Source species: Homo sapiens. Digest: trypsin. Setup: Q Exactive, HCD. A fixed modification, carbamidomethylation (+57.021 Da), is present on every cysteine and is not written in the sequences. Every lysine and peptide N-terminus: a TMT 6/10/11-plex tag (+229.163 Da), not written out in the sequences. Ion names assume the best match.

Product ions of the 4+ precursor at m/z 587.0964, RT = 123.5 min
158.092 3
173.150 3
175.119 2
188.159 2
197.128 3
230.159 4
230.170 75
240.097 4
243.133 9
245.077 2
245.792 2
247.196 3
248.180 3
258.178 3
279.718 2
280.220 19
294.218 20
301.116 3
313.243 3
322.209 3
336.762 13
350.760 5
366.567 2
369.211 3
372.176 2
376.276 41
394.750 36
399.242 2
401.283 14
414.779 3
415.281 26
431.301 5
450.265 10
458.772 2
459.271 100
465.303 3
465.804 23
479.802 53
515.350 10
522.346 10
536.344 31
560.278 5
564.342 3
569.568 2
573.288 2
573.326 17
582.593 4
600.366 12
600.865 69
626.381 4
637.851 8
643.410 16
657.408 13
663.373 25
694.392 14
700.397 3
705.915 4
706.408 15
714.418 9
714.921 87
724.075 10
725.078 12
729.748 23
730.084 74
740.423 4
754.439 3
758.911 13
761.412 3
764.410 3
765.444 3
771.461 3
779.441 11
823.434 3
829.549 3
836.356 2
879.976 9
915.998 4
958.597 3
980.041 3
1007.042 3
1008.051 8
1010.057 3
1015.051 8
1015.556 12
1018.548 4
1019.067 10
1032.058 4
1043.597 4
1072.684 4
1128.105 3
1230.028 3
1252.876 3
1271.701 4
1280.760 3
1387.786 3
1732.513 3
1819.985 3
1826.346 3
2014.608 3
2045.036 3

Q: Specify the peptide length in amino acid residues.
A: Its length is 13 residues.

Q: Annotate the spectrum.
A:
- y5++, 459.271
- b8++, 714.921
- whole tag, 230.170
- b6++, 600.865
- b4++, 479.802
- y1+, 376.276
- y4++, 394.750
- b5++, 536.344
- b3++, 415.281
- b1++, 294.218
- y7++, 573.326
- y3-NH3+, 643.410
- b8-NH3++, 706.408
- y9++, 694.392
- y10++, 758.911
- b7++, 657.408
- b9++, 779.441
- y2-NH3+, 515.350
- y5-H2O++, 450.265
- y12++, 879.976
- int. LE, 243.133
- y8++, 637.851
- b2++, 350.760
- b8-H2O++, 705.915
- precursor-H2O++++, 582.593
- b4+, 958.597
- y2-NH3++, 258.178
- y11++, 823.434
- y9+, 1387.786
- b3+, 829.549
- y4-NH3+, 771.461
- y3-NH3++, 322.209
- int. LEE, 372.176
- int. DE, 245.077

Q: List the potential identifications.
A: KLEELELDEQQRK (0.99)

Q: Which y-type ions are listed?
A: y1, y4, y5, y7, y8, y9, y10, y11 and y12.

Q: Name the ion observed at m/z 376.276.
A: m/z 376.276 corresponds to y1+, i.e. the last residue (K), charge 1+.

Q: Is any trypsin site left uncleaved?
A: 2 missed: after K1 and R12.